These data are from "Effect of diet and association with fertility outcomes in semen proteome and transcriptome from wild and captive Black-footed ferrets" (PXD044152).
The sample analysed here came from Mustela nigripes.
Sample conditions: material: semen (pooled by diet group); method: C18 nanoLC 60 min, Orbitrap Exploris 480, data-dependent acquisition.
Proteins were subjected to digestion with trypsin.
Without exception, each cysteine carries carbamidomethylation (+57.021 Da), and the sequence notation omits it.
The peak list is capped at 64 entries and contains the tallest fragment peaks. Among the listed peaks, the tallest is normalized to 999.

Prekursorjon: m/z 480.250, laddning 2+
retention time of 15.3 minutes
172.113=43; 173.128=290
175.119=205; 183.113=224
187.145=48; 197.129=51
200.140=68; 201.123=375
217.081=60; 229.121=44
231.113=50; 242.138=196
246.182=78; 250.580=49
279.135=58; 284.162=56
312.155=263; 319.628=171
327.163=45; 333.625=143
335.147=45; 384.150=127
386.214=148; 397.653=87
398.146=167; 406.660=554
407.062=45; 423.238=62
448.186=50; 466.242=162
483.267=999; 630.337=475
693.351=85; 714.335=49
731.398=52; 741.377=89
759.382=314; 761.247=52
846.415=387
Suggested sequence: LSEFPPNR, 99%
PTMs: none | Chemical formula: C43H66N12O13 | Calculated mass: 958.4872 Da | Backbone bonds with an ion: 6 of 7 | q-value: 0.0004 | Protein: L-lactate dehydrogenase (LOC101686916, A0A8U0NHL0) | Measured neutral mass: 958.485 Da | Residues whose order the peaks leave open: P6-N7
Marked peaks:
a2	173.13
y1	175.12
b2-H2O	183.11
b2	201.12
SE internal	217.08
y4++	242.14
b3-H2O	312.16
y3	386.21
y4-NH3	466.24
y4	483.27
y5	630.34
y6-H2O	741.38
y6	759.38
y7	846.42